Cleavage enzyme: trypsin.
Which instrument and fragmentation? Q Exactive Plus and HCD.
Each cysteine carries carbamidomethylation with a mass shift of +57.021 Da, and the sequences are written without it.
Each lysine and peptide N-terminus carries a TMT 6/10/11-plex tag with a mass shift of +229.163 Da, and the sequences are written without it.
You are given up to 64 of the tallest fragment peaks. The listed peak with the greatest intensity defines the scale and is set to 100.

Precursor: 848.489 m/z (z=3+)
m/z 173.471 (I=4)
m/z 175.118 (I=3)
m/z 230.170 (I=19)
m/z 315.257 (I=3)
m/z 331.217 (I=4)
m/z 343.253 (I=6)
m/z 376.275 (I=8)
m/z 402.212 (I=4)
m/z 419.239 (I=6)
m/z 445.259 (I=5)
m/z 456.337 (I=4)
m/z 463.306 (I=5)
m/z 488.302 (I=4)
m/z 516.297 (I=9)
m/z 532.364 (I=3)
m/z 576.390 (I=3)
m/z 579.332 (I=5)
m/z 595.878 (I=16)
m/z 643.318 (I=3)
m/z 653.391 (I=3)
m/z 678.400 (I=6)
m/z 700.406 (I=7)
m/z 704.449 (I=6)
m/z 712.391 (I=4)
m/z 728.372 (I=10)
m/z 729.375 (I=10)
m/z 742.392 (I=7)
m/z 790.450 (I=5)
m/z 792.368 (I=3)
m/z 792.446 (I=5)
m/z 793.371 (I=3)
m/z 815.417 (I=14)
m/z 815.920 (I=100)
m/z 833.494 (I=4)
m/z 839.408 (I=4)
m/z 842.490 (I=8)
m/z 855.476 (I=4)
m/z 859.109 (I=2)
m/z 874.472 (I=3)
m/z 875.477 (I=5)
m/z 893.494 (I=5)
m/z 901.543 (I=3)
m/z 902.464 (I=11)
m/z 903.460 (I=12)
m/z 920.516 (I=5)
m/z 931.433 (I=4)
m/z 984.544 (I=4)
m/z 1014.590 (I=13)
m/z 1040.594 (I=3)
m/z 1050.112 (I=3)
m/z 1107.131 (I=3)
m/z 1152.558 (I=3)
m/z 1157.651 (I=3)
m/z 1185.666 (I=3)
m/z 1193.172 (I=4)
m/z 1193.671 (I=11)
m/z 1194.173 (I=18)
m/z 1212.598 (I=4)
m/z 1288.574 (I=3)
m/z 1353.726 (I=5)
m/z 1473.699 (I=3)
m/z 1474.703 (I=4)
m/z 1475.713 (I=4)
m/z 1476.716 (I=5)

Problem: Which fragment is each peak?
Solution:
mz,ion
376.28,y1 +K
463.31,y2 +S
576.39,y3 +I
704.45,y5 +GA
833.49,y6 +E
595.88,y7²⁺ +K
653.39,y8²⁺ +D
901.54,y13²⁺
1014.59,y15²⁺ +PE
1050.11,y16²⁺ +A
1107.13,y17²⁺ +N
331.22,b1 +T
445.26,b2 +N
516.30,b3 +A
742.39,b5 +PE
855.48,b6 +I
1353.73,b11
920.52,b13²⁺ +KE
984.54,b15²⁺ +GA
488.30,a3
842.49,precursor-H2O³⁺
230.17,whole tag

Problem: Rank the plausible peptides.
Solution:
#1 TNAPEIQAAIDKEGAISK	99%
Apparently also in the isolation window: LLEDSDM(+15.99)PEPFR, charge 2, m/z 847.42; its peaks: y1 175.12, y3 419.24, b2 456.34, b4 700.41, y6 792.37, b6 902.46